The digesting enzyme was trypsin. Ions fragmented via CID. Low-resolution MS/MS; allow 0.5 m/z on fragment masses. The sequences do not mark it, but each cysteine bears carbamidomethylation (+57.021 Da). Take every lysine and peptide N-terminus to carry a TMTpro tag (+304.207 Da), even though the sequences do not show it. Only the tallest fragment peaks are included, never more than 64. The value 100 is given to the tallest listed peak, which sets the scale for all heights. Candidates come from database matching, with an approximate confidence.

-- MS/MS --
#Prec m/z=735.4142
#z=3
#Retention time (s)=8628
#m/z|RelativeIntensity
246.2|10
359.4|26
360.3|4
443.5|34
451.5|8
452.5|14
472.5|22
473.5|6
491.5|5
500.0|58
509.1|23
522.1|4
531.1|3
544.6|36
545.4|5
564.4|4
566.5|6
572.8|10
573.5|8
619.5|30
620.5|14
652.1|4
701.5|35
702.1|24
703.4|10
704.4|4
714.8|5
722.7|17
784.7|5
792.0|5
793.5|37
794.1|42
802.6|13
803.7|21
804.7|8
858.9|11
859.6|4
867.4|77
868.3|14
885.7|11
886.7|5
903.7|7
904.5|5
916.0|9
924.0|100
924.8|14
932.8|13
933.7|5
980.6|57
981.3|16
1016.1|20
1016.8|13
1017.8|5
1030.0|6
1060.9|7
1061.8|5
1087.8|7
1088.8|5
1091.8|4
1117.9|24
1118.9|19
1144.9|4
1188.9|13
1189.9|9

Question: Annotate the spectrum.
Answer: 246.2 [y2], 359.4 [y3], 472.5 [y4], 619.5 [y5], 803.7 [y7], 932.8 [y8], 1060.9 [y9], 531.1 [y9^2], 1117.9 [y10], 1188.9 [y11], 702.1 [y13^2], 491.5 [b2], 703.4 [b4], 802.6 [b5], 903.7 [b6], 452.5 [b6^2], 509.1 [b7^2], 1087.8 [b8], 544.6 [b8^2], 701.5 [b11^2], 793.5 [b13^2], 867.4 [b14^2], 924.0 [b15^2], 1016.1 [b17^2], 522.1 [y9-18^2], 885.7 [b6-18], 360.3 [y3 isotope], 620.5 [y5 isotope], 704.4 [b4 isotope], 804.7 [y7 isotope], 886.7 [b6-18 isotope], 904.5 [b6 isotope], 933.7 [y8 isotope], 1061.8 [y9 isotope], 1088.8 [b8 isotope], 1118.9 [y10 isotope], 1189.9 [y11 isotope]

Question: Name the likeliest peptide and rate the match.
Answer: {"ADPDVTLAGQEAIFILAR": "confident"}

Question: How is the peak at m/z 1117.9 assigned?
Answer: Ion y10 is the peak at m/z 1117.9: the last 10 residues (GQEAIFILAR), charge 1+.

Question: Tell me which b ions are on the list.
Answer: b2, b4, b5, b6, b7, b8, b11, b13, b14, b15 and b17.